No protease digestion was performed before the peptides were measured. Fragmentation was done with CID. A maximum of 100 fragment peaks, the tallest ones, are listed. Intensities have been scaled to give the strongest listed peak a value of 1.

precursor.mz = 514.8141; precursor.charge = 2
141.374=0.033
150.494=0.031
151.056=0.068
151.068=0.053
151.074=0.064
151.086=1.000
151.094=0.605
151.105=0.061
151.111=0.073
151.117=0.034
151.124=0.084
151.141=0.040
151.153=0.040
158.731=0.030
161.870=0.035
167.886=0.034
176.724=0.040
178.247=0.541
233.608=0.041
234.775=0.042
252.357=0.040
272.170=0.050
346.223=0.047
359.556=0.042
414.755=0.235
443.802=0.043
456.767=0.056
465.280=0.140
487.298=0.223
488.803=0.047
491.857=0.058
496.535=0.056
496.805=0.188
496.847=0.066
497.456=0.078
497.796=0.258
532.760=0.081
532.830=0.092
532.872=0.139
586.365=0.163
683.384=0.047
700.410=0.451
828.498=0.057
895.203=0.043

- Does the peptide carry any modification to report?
  The answer is no.

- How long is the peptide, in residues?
  9 residues.

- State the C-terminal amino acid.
  R (arginine).

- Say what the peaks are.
  272.170,y(2) +PR
487.298,y(4) +SK
586.365,y(5) +V
700.410,y(6) +N
828.498,y(7) +K
414.755,y(7)^2
465.280,y(8)^2 +T
683.384,y(6)-NH3
456.767,y(8)-NH3^2

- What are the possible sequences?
  VTKNVSKPR
Match probability: 0.99

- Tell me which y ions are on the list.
  y2, y4, y5, y6, y7 and y8.

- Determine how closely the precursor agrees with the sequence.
  Calculated m/z: 514.8142; error: -0.2 ppm.